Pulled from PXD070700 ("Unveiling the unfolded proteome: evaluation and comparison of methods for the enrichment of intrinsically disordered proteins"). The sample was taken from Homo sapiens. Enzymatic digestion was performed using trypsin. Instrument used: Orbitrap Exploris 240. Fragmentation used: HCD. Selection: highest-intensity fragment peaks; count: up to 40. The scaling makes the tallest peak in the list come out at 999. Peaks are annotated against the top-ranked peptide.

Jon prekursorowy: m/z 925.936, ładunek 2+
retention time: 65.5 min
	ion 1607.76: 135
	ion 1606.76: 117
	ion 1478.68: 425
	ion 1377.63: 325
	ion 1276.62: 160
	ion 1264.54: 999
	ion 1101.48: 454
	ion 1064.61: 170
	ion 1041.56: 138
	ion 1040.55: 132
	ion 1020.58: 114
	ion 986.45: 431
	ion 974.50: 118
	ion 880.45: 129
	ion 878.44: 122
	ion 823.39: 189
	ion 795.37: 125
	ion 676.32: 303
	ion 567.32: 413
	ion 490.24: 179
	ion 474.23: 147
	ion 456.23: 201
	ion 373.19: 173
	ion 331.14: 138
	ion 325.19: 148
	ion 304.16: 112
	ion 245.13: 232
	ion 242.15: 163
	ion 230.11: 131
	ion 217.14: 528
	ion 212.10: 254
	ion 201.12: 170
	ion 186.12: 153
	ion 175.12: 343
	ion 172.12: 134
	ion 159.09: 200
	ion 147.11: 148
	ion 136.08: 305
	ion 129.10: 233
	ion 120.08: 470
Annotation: F immonium 120.08, Y immonium 136.08, W immonium 159.09, y(1) 175.12, QT-H2O internal 212.10, a(2) 217.14, QT internal 230.11, LQ internal 242.15, b(2) 245.13, y(2) 304.16, b(3) 373.19, b(4)-H2O 456.23, b(4) 474.23, y(3) 490.24, y(4) 676.32, y(5) 823.39, y(6) 986.45, y(7) 1101.48, y(8) 1264.54, y(9) 1377.63, y(10) 1478.68
Candidates, best first:
  MLQTLYDYFWWER, high
Formula: C90H119N19O22S
Calculated monoisotopic mass: 1849.8498 Da
Bonds covered: 11 of 12
Protein match: Ceramide synthase 2 (CERS2, Q96G23)
Order taken from the database: M1-L2